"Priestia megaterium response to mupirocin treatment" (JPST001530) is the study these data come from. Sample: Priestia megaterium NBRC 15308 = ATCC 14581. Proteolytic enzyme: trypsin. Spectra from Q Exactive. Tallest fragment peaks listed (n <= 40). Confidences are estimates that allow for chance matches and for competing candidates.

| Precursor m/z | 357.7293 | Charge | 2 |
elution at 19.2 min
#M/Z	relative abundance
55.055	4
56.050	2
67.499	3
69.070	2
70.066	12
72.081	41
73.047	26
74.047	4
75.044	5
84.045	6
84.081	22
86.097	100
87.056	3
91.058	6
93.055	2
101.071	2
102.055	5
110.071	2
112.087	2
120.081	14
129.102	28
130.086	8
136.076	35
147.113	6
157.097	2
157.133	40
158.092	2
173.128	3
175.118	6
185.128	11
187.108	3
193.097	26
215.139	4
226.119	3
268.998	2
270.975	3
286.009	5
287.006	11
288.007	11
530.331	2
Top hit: ALALAQK [favoured, 65%]
Observed mass: 713.444 Da
Identified fragments: 147.113 -> y1, 530.331 -> y5, 185.128 -> b2, 129.102 -> y1-18, 130.086 -> y1-17, 157.133 -> a2, 84.045 -> Q-17 immonium, 84.081 -> K-17 immonium, 86.097 -> L/I immonium, 101.071 -> Q immonium